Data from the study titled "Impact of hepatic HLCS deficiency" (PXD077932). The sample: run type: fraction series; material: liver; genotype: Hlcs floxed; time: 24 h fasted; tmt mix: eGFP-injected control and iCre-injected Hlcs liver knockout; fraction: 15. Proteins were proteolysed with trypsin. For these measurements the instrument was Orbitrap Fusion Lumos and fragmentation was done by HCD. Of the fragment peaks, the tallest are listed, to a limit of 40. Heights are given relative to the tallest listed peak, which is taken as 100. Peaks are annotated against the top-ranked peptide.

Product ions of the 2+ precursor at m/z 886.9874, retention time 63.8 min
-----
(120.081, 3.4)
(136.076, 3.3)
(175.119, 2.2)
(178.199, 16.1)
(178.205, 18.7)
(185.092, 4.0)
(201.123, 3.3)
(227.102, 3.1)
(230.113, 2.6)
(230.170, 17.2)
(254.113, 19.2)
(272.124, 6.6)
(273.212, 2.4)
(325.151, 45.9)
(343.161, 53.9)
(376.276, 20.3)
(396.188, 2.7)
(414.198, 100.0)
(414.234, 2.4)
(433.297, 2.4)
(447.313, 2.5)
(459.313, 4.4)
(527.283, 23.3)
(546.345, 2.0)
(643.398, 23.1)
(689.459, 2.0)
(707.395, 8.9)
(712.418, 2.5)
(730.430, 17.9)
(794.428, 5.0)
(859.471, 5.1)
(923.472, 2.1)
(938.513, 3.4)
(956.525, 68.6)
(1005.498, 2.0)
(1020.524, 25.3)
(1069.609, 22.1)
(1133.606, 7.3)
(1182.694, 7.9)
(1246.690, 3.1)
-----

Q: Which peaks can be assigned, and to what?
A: 414.198 is b5, 956.525 is y7-CH4SO, 343.161 is b4, 325.151 is b4-H2O, 1020.524 is y7, 527.283 is b6, 643.398 is y4-CH4SO, 1069.609 is y8-CH4SO, 376.276 is y1, 254.113 is b3-H2O, 730.430 is y5-CH4SO, 230.170 is tag ion, 707.395 is y4, 1182.694 is y9-CH4SO, 1133.606 is y8, 272.124 is b3, 859.471 is y6-CH4SO, 794.428 is y5, 459.313 is y2-CH4SO, 185.092 is b2, 1246.690 is y9, 227.102 is PE internal, 396.188 is b5-H2O, 230.113 is ASA internal, 923.472 is y6, 546.345 is y3-CH4SO

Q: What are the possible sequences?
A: (+42.01)-AASAALILPESPSM(+15.99)K(+229.16), 99%

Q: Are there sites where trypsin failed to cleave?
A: Zero.